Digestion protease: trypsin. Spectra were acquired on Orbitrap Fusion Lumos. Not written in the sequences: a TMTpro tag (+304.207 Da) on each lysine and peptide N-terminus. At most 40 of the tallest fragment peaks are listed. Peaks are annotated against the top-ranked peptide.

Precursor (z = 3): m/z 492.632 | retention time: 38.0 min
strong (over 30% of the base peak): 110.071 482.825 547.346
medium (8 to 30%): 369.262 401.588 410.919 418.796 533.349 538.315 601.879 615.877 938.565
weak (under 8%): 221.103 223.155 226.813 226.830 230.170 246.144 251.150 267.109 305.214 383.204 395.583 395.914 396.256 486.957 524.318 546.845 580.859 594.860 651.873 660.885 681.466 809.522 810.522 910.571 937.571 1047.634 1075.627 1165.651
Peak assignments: 246.144 is y2 +LN, 383.204 is y3 +H, 369.262 is b1^2 +K, 418.796 is b2^2 +V, 482.825 is b3^2 +Q, 547.346 is b4^2 +E, 615.877 is b5^2 +H, 486.957 is parent-17^3, 223.155 is int HL-28, 251.150 is int HL, 267.109 is int EH, 110.071 is imm(H), 305.214 is intact tag
Putative peptide: KVQEHLN - highly likely
Formula: C53[13C]14H112N14[15N]4O18 | Monoisotopic mass: 1474.8753 Da | Share of listed intensity explained: 56% | Cleavages seen: 5 of 6 | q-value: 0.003 | Neutral mass: 1474.874 Da